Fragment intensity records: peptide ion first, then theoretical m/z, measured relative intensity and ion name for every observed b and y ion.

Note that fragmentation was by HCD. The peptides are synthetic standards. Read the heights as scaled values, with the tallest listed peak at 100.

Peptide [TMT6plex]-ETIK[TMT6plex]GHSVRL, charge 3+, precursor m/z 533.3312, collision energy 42
m/z 668.384, Int. 29 [y6]
m/z 620.390, Int. 30 [y9^2+]
m/z 611.362, Int. 12 [y5]
m/z 606.361, Int. 41 [b7^2+]
m/z 573.345, Int. 19 [b3]
m/z 569.867, Int. 8 [y8^2+]
m/z 562.845, Int. 65 [b6^2+]
m/z 513.325, Int. 35 [y7^2+]
m/z 494.316, Int. 100 [b5^2+]
m/z 474.303, Int. 12 [y4]
m/z 465.805, Int. 47 [b4^2+]
m/z 460.260, Int. 36 [b2]
m/z 387.271, Int. 12 [y3]
m/z 359.213, Int. 46 [b1]
m/z 288.203, Int. 10 [y2]
m/z 132.102, Int. 10 [y1]

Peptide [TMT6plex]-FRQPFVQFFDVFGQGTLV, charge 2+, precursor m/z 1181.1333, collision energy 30
m/z 1844.969, Int. 3 [b13]
m/z 1787.947, Int. 4 [b12]
m/z 1640.879, Int. 8 [b11]
m/z 1541.810, Int. 18 [b10]
m/z 1426.783, Int. 6 [b9]
m/z 1279.715, Int. 5 [b8]
m/z 1132.646, Int. 10 [b7]
m/z 1015.528, Int. 100 [b15^2+]
m/z 1004.588, Int. 11 [b6]
m/z 987.017, Int. 43 [b14^2+]
m/z 922.988, Int. 15 [b13^2+]
m/z 905.519, Int. 6 [b5]
m/z 894.477, Int. 29 [b12^2+]
m/z 820.943, Int. 30 [b11^2+]
m/z 820.456, Int. 4 [y8]
m/z 771.409, Int. 76 [b10^2+]
m/z 721.388, Int. 4 [y7]
m/z 713.895, Int. 5 [b9^2+]
m/z 661.398, Int. 7 [b3]
m/z 574.320, Int. 4 [y6]
m/z 533.340, Int. 3 [b2]

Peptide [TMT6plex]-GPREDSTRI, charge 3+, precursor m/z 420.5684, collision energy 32
m/z 720.352, Int. 20 [y6]
m/z 591.310, Int. 33 [y5]
m/z 564.802, Int. 5 [b8^2+]
m/z 487.257, Int. 24 [y8^2+]
m/z 486.751, Int. 23 [b7^2+]
m/z 476.283, Int. 60 [y4]
m/z 436.227, Int. 21 [b6^2+]
m/z 392.711, Int. 100 [b5^2+]
m/z 389.251, Int. 15 [y3]
m/z 335.198, Int. 8 [b4^2+]
m/z 287.192, Int. 45 [b1]
m/z 270.676, Int. 31 [b3^2+]
m/z 132.102, Int. 11 [y1]

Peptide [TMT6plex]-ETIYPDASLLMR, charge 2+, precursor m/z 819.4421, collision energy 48
m/z 1106.557, Int. 2 [b8]
m/z 1065.540, Int. 2 [y9]
m/z 1019.525, Int. 3 [b7]
m/z 948.488, Int. 15 [b6]
m/z 902.476, Int. 8 [y8]
m/z 805.424, Int. 2 [y7]
m/z 736.408, Int. 55 [b4]
m/z 690.397, Int. 54 [y6]
m/z 619.360, Int. 4 [y5]
m/z 573.345, Int. 72 [b3]
m/z 532.328, Int. 6 [y4]
m/z 460.260, Int. 100 [b2]
m/z 419.243, Int. 7 [y3]
m/z 359.213, Int. 84 [b1]
m/z 306.159, Int. 12 [y2]
m/z 175.119, Int. 75 [y1]

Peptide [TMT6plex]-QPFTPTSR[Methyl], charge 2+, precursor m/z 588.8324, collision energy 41
m/z 988.530, Int. 1 [b7]
m/z 901.498, Int. 2 [b6]
m/z 819.436, Int. 47 [y7]
m/z 722.383, Int. 5 [y6]
m/z 703.398, Int. 17 [b4]
m/z 602.350, Int. 13 [b3]
m/z 575.315, Int. 6 [y5]
m/z 474.267, Int. 15 [y4]
m/z 455.282, Int. 4 [b2]
m/z 358.229, Int. 100 [b1]
m/z 276.167, Int. 5 [y2]
m/z 189.135, Int. 55 [y1]

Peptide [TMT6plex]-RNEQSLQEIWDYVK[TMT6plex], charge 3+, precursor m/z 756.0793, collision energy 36
m/z 1628.823, Int. 3 [b11]
m/z 1327.717, Int. 8 [b9]
m/z 1309.699, Int. 3 [y8]
m/z 1214.633, Int. 25 [b8]
m/z 1181.640, Int. 5 [y7]
m/z 1085.590, Int. 6 [b7]
m/z 1052.598, Int. 11 [y6]
m/z 957.531, Int. 7 [b6]
m/z 945.981, Int. 2 [b13^2+]
m/z 939.514, Int. 48 [y5]
m/z 896.447, Int. 4 [b12^2+]
m/z 844.447, Int. 3 [b5]
m/z 814.915, Int. 34 [b11^2+]
m/z 757.415, Int. 7 [b4]
m/z 753.434, Int. 43 [y4]
m/z 664.362, Int. 26 [b9^2+]
m/z 655.353, Int. 1 [y8^2+]
m/z 638.407, Int. 42 [y3]
m/z 629.357, Int. 3 [b3]
m/z 607.820, Int. 100 [b8^2+]
m/z 543.299, Int. 37 [b7^2+]
m/z 500.314, Int. 1 [b2]
m/z 479.269, Int. 5 [b6^2+]
m/z 475.344, Int. 23 [y2]
m/z 470.260, Int. 2 [y5^2+]
m/z 422.727, Int. 8 [b5^2+]
m/z 386.271, Int. 2 [b1]
m/z 379.211, Int. 1 [b4^2+]
m/z 376.276, Int. 32 [y1]
m/z 315.182, Int. 3 [b3^2+]

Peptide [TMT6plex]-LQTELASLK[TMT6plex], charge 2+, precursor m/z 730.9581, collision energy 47
m/z 1118.662, Int. 1 [y8]
m/z 990.603, Int. 3 [y7]
m/z 972.556, Int. 7 [b7]
m/z 889.556, Int. 4 [y6]
m/z 885.524, Int. 16 [b6]
m/z 814.487, Int. 24 [b5]
m/z 760.513, Int. 9 [y5]
m/z 701.403, Int. 65 [b4]
m/z 647.429, Int. 19 [y4]
m/z 576.392, Int. 28 [y3]
m/z 572.361, Int. 28 [b3]
m/z 489.360, Int. 20 [y2]
m/z 471.313, Int. 66 [b2]
m/z 376.276, Int. 72 [y1]
m/z 343.254, Int. 100 [b1]

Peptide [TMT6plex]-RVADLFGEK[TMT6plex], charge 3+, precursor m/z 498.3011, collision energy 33
m/z 822.492, Int. 19 [y5]
m/z 784.488, Int. 5 [b5]
m/z 709.408, Int. 11 [y4]
m/z 671.404, Int. 7 [b4]
m/z 562.340, Int. 39 [y3]
m/z 559.314, Int. 6 [b8^2+]
m/z 505.318, Int. 9 [y2]
m/z 494.793, Int. 5 [b7^2+]
m/z 466.282, Int. 15 [b6^2+]
m/z 392.748, Int. 11 [b5^2+]
m/z 376.276, Int. 13 [y1]
m/z 355.208, Int. 3 [y4^2+]
m/z 336.206, Int. 100 [b4^2+]
m/z 278.692, Int. 1 [b3^2+]
m/z 193.639, Int. 1 [b1^2+]

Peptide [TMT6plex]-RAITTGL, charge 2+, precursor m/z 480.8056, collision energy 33
m/z 829.509, Int. 24 [b6]
m/z 772.488, Int. 16 [b5]
m/z 671.440, Int. 13 [b4]
m/z 570.393, Int. 11 [b3]
m/z 504.303, Int. 5 [y5]
m/z 457.308, Int. 8 [b2]
m/z 415.258, Int. 82 [b6^2+]
m/z 391.219, Int. 8 [y4]
m/z 386.748, Int. 33 [b5^2+]
m/z 386.271, Int. 16 [b1]
m/z 336.224, Int. 26 [b4^2+]
m/z 290.171, Int. 27 [y3]
m/z 189.123, Int. 100 [y2]
m/z 132.102, Int. 54 [y1]

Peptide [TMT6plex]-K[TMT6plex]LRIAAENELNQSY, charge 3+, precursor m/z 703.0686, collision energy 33
m/z 963.562, Int. 2 [b13^2+]
m/z 920.046, Int. 10 [b12^2+]
m/z 856.017, Int. 41 [b11^2+]
m/z 798.995, Int. 40 [b10^2+]
m/z 742.453, Int. 100 [b9^2+]
m/z 677.932, Int. 18 [b8^2+]
m/z 620.911, Int. 11 [b7^2+]
m/z 556.389, Int. 2 [b6^2+]
m/z 520.871, Int. 2 [b5^2+]
m/z 428.810, Int. 2 [b3^2+]
m/z 397.172, Int. 2 [y3]
m/z 269.113, Int. 16 [y2]
m/z 182.081, Int. 21 [y1]

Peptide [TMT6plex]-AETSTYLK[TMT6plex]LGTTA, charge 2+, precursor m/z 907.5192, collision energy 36
m/z 1095.661, Int. 18 [y8]
m/z 995.525, Int. 36 [b7]
m/z 882.441, Int. 26 [b6]
m/z 819.514, Int. 40 [y6]
m/z 812.472, Int. 25 [b11^2+]
m/z 761.948, Int. 47 [b10^2+]
m/z 733.437, Int. 47 [b9^2+]
m/z 719.377, Int. 34 [b5]
m/z 676.895, Int. 100 [b8^2+]
m/z 618.330, Int. 21 [b4]
m/z 531.298, Int. 30 [b3]
m/z 430.250, Int. 59 [b2]
m/z 301.207, Int. 51 [b1]